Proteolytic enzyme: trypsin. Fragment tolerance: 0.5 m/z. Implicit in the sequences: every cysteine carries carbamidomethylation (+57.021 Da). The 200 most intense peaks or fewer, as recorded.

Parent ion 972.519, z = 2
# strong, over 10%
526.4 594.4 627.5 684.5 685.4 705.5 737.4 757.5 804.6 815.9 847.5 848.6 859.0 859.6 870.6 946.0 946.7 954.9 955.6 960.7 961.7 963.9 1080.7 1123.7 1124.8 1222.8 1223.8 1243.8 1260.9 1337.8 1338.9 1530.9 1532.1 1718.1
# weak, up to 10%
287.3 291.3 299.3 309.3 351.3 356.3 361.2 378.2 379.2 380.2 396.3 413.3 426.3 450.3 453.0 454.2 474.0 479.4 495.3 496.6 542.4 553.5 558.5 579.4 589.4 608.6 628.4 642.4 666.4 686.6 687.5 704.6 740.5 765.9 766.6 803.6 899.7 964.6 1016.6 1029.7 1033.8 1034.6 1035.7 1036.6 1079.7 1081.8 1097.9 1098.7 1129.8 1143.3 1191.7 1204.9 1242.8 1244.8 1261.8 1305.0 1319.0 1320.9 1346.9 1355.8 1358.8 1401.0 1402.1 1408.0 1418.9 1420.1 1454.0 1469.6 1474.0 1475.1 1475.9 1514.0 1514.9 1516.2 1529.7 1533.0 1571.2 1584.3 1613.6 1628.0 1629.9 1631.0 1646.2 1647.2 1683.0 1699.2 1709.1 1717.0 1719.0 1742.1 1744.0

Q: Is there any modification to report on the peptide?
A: Reportable modification: yes; a heavy SILAC label on K6 and a heavy SILAC label on R17.

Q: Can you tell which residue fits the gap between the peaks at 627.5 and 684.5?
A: Gap: 57.0 | Match: glycine (G) | Residue mass: 57.0

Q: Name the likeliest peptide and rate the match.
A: QVSVGK[+8.0142]DVYLYGTINNR[+10.0083]
Conf.: very high, 99%

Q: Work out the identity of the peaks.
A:
299.3 y2+
413.3 y3+
526.4 y4+
627.5 y5+
684.5 y6+
847.5 y7+
960.7 y8+
1123.7 y9+
1222.8 y10+
1337.8 y11+
1474.0 y12+
737.4 y12++
1530.9 y13+
1629.9 y14+
815.9 y14++
1717.0 y15+
859.0 y15++
1260.9 b11+
1418.9 b13+
666.4 y6-H2O+
589.4 b6-H2O+
704.6 b7-H2O+
705.5 b7-NH3+
803.6 b8-H2O+
804.6 b8-NH3+
1079.7 b10-H2O+
1080.7 b10-NH3+
1242.8 b11-H2O+
1243.8 b11-NH3+
579.4 a6+
963.9 parent-H2O++
628.4 y5+ M+1
685.4 y6+ M+1
848.6 y7+ M+1
961.7 y8+ M+1
1081.8 b10-NH3+ M+1
1124.8 y9+ M+1
1223.8 y10+ M+1
1244.8 b11-NH3+ M+1
1261.8 b11+ M+1
1338.9 y11+ M+1
1475.1 y12+ M+1
1532.1 y13+ M+1
1631.0 y14+ M+1

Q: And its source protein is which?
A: Bifunctional autolysin (atl, P0C5Z8), residues 905 to 921; number of other genes with the same peptide: 17.